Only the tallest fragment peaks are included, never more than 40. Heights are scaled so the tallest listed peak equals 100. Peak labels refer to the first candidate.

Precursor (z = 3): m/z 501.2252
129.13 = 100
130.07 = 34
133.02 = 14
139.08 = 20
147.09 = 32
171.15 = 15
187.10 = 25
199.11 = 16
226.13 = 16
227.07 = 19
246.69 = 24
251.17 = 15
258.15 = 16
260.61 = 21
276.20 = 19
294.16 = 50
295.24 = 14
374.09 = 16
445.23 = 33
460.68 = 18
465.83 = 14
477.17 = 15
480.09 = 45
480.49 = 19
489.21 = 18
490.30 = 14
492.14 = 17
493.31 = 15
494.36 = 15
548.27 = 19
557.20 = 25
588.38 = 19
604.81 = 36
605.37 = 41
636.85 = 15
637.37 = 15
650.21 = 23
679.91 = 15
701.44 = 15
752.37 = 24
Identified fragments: y(1) 147.09; y(2) 276.20; y(5) 605.37; y(10)++ 604.81; b(2) 294.16; b(4)++ 260.61; b(9)++ 557.20; y(2)-H2O 258.15; y(5)-NH3 588.38; b(5)-NH3 650.21; a(1) or y(1)-H2O 129.13
Call: RHPEM(ox)DDSEIEK
Estimated confidence: firm
PTMs: oxidation on M5; Formula: C60H96N18O25S; Calculated mass: 1500.6515 Da; Share of listed intensity explained: 41%; Stretches of unproven order: R1-H2, P3-E4, M5-D7, S8-E9

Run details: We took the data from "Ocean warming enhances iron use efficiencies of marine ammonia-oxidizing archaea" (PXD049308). This sample is of Nitrosopumilus maritimus SCM1 origin. The sample: strain: SCM1; material: whole cells; medium: trace metal clean medium with 1 mM ammonia. Digestion protease: trypsin. Measured on Orbitrap Fusion. Low-resolution MS/MS; allow 0.5 m/z on fragment masses.